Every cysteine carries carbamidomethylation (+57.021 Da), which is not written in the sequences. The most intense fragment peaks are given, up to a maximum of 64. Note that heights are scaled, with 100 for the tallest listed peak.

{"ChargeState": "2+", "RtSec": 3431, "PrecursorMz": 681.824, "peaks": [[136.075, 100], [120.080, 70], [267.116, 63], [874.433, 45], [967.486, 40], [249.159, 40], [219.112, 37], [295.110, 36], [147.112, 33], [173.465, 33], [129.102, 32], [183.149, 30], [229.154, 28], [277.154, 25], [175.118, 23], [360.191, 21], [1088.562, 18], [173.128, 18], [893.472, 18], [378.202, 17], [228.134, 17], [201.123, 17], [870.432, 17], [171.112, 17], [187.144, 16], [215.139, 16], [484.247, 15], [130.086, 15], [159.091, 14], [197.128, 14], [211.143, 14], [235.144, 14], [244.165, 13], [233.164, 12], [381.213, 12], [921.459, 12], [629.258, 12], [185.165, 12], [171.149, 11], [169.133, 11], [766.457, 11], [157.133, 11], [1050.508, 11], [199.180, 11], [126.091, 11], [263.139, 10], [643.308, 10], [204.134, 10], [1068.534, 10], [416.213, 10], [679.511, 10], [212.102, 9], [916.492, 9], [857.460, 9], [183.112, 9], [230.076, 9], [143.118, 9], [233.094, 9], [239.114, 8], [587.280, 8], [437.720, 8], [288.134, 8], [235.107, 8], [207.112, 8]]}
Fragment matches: 120.080 (immonium F), 129.102 (y1-H2O), 130.086 (y1-NH3), 136.075 (immonium Y), 147.112 (y1), 212.102 (internal PGG), 228.134 (internal GGI), 267.116 (a2), 295.110 (b2), 381.213 (y3), 484.247 (y9(2+)), 587.280 (internal PGGIFD), 643.308 (y5), 870.432 (y8), 967.486 (y9), 1068.534 (y10)
Match: YMTPGGIFDAYK
Reliability: near certain
PTMs: none
Theoretical neutral mass: 1361.6326 Da
Share of listed intensity explained: 40%
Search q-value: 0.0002
Neutral mass: 1361.633 Da
Order not shown by the fragments: Y1-M2, G5-I7, F8-D9, A10-Y11

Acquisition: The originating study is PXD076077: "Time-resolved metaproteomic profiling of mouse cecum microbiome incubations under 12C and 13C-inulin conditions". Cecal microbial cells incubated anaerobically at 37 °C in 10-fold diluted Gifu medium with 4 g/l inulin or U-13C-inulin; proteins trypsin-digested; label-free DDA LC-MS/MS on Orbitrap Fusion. The digestion used trypsin. The instrument in this experiment was Orbitrap Fusion; ions were fragmented by HCD.